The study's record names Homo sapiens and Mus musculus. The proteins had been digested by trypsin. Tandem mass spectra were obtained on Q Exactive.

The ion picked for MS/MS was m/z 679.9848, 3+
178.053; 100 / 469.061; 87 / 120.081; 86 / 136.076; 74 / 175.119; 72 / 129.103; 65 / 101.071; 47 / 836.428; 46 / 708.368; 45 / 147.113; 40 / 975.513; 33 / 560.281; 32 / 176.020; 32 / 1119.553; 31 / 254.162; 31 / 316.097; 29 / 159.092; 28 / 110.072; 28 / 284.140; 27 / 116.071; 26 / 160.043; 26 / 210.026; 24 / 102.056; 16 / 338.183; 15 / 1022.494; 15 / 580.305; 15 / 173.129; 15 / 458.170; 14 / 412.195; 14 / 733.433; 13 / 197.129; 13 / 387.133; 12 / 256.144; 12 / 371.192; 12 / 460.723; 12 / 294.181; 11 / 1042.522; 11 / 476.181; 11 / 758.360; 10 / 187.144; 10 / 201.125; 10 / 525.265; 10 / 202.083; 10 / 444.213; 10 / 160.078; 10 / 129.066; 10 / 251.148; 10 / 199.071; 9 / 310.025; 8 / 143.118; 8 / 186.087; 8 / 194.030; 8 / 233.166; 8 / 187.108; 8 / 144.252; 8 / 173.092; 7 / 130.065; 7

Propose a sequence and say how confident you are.
EGM(+15.99)AALQSDPWQQELYR (prob. 99%)

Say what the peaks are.
* 175.119 = y1 +R
* 338.183 = y2 +Y
* 580.305 = y4 +EL
* 708.368 = y5 +Q
* 836.428 = y6 +Q
* 1022.494 = y7 +W
* 1119.553 = y8 +P
* 560.281 = y8 2+
* 476.181 = b5
* 316.097 = b3-H2O
* 387.133 = b4-H2O
* 458.170 = b5-H2O
* 525.265 = b6-CH4SO
* 102.056 = a1
* 371.192 = int QEL
* 412.195 = int PWQ
* 101.071 = imm. Q
* 136.076 = imm. Y
* 159.092 = imm. W

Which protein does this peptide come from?
Very long-chain specific acyl-CoA dehydrogenase, mitochondrial (ACADVL, P49748, Homo sapiens), residues 616 to 632.

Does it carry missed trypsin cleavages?
Missed sites: 0.

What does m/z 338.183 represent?
m/z 338.183 is y2: the last 2 residues (YR), charge 1+.

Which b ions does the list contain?
b5.